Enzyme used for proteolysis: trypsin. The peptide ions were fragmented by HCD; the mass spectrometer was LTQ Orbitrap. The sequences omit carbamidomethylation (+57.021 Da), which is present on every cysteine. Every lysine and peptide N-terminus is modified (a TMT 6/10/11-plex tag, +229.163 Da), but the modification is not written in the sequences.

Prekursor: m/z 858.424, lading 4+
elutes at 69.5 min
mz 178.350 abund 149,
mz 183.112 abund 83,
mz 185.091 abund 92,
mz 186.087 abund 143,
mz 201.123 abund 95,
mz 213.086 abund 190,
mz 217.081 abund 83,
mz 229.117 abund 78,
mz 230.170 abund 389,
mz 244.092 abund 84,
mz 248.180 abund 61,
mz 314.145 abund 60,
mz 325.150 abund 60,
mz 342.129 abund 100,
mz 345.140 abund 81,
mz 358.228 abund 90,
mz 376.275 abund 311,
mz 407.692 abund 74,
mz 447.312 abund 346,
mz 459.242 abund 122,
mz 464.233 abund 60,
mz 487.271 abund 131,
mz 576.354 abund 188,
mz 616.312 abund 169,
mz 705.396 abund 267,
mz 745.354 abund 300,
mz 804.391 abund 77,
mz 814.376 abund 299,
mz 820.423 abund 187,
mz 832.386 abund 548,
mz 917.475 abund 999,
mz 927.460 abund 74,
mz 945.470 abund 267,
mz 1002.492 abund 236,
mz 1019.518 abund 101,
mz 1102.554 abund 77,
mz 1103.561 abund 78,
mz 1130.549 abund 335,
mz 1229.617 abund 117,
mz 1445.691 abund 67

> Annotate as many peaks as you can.
183.112: internal SL-18, 185.091: internal PD-28, 186.087: internal GQ, 201.123: internal SL, 213.086: internal PD, 217.081: internal ES, 229.117: internal VE, 230.170: whole tag, 244.092: internal DQ, 314.145: internal NAQ, 342.129: internal PDE, 345.140: internal TDQ, 358.228: b1, 376.275: y1, 447.312: y2, 459.242: y6(2+), 487.271: b2, 576.354: y3, 616.312: b3, 705.396: y4, 745.354: b4, 804.391: a5, 814.376: b5-18, 820.423: y5, 832.386: b5, 917.475: y6, 927.460: b6-18, 945.470: b6, 1002.492: b7, 1102.554: a8, 1103.561: a8+i, 1130.549: b8, 1229.617: b9, 1445.691: b11

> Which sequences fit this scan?
- QEEESLGQVTDQVEVNAQNSVPDEEAK, probability 0.99

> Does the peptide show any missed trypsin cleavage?
There are none.

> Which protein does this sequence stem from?
Caldesmon (CALD1, Q05682, Homo sapiens), residues 54 to 80.

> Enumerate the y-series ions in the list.
y1, y2, y3, y4, y5 and y6.